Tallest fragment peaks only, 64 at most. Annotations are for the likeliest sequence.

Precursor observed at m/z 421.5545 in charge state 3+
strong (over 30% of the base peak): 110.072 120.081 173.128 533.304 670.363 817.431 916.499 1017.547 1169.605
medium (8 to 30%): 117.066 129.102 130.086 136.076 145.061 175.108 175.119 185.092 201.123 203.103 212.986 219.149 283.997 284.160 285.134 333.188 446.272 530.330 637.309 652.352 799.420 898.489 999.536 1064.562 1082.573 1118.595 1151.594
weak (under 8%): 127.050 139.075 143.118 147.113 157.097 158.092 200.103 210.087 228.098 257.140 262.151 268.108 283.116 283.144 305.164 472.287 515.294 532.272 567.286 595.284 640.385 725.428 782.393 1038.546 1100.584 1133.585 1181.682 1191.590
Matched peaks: y(7) at 817.431, y(6) at 670.363, y(5) at 533.304, Imm-H at 110.072, y(9) at 1017.547, y(8) at 916.499, Imm-F at 120.081, TV-CO internal at 173.128, y(7)-H2O at 799.420, y(4) at 446.272, y(6)-H2O at 652.352, FH internal at 285.134, y(3) at 333.188, a(2) at 117.066, b(2) at 145.061, y(1) at 175.119, TV internal at 201.123, TT-H2O internal at 185.092, y(10) at 1118.595, y(9)-H2O at 999.536, y(8)-H2O at 898.489, TT-CO internal at 175.108, TT internal at 203.103, FH-CO internal at 257.140, b(3)-H2O at 228.098, y(2) at 262.151, y(10)-H2O at 1100.584, y(5)-H2O at 515.294, b(2)-H2O at 127.050, y(1)-NH3 at 158.092
Leading candidate: GSTTVFHSLASR
Confidence: 0.99
Next best: none close
Elemental formula: C54H87N17O18
Precursor mass error: +0.1 ppm
Intensity explained: 74%
Bonds covered: 10 of 11
Source protein: Fatty acid synthase (FASN, P49327)
Taxon: Homo sapiens
Observed mass: 1261.642 Da
Residues the ladder does not order: G1-S2

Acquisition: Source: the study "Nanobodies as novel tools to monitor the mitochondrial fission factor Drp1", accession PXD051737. Species sampled: Homo sapiens. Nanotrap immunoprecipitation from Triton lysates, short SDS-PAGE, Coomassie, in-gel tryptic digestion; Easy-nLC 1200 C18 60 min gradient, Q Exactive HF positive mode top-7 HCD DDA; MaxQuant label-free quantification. Conditions of this sample: strain: U2OS; material: cell lysate pull-down (bound fraction); extract: nanotrap immunoprecipitation. The sample was digested using trypsin. What were the spectra measured on? Q Exactive HF. Charge deconvolution was applied to those fragments whose charge was readable.